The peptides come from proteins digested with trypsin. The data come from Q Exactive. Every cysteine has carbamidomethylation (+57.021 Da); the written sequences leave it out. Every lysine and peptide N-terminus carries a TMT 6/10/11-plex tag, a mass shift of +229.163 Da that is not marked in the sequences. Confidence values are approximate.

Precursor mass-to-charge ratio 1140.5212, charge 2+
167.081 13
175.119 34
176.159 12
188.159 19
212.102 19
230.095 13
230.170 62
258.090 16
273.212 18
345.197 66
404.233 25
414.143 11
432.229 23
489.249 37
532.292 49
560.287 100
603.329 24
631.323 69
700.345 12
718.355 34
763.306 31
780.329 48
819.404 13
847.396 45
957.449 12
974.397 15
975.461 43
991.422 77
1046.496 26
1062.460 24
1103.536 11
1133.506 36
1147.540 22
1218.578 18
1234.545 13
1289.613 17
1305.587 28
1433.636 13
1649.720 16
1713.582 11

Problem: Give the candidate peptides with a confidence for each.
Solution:
  DSGAASEQATAAPNPCSSSSR | 99%

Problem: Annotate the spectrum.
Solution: 175.119: y1, 212.102: int. PN, 230.095: int. PC-CO, 230.170: tag ion, 258.090: int. PC, 345.197: b1, 404.233: a2, 432.229: b2, 489.249: b3, 532.292: a4, 560.287: b4, 603.329: a5, 631.323: b5, 700.345: b6-H2O, 718.355: b6, 763.306: y7-NH3, 780.329: y7, 819.404: a7, 847.396: b7, 957.449: b8-H2O, 974.397: y9-NH3, 975.461: b8, 991.422: y9, 1046.496: b9, 1062.460: y10, 1133.506: y11, 1147.540: b10, 1218.578: b11, 1234.545: y12, 1289.613: b12, 1305.587: y13, 1433.636: y14, 1649.720: y16

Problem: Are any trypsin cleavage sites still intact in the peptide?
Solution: It has none.

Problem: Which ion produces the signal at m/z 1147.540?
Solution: The identity of the m/z 1147.540 peak is b10: the first 10 residues (DSGAASEQAT), charge 1+.

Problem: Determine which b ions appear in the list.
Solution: b1, b2, b3, b4, b5, b6, b7, b8, b9, b10, b11 and b12.

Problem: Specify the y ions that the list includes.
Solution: y1, y7, y9, y10, y11, y12, y13, y14 and y16.